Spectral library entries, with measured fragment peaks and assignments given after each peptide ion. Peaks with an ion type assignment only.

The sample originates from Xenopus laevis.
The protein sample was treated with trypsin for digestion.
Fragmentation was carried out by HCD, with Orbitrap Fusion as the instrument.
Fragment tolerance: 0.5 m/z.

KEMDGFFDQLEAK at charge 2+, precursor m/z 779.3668
129.06 | 100 = y(1)-H2O
147.14 | 28 = y(1)
218.13 | 27 = y(2)
240.11 | 19 = b(2)-H2O
258.20 | 12 = b(2)
329.13 | 12 = y(3)-H2O
347.14 | 11 = y(3)
389.21 | 13 = b(3)
460.24 | 10 = y(4)
504.20 | 22 = b(4)
570.35 | 10 = y(5)-H2O
588.28 | 10 = y(5)
708.34 | 19 = b(6)
850.43 | 19 = y(7)
851.54 | 9 = y(7) 13C
855.35 | 11 = b(7)
970.32 | 14 = b(8)
1054.45 | 24 = y(9)
1055.44 | 14 = y(9) 13C
1098.46 | 15 = b(9)
1169.52 | 14 = y(10)
1211.51 | 9 = b(10)
1300.50 | 27 = y(11)
1301.57 | 16 = y(11) 13C
1412.58 | 7 = y(12)-NH3
1429.60 | 17 = y(12)
1430.59 | 11 = y(12) 13C
Assignment confidence: confident

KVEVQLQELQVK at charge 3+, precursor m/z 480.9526
129.06 | 100 = y(1)-H2O
147.08 | 56 = y(1)
228.16 | 24 = b(2)
246.20 | 28 = y(2)
357.19 | 60 = b(3)
456.18 | 48 = b(4)
487.25 | 31 = y(4)
567.30 | 21 = b(5)-NH3
584.29 | 40 = b(5)
585.17 | 20 = b(5) 13C
598.28 | 25 = b(10)(2+) or y(5)-H2O
616.29 | 59 = y(5)
617.32 | 22 = y(5) 13C
697.39 | 18 = b(6)
744.30 | 33 = y(6)
745.42 | 18 = y(6) 13C
825.40 | 7 = b(7)
857.54 | 9 = y(7)
1276.72 | 2 = b(11)-H2O
Assignment confidence: confident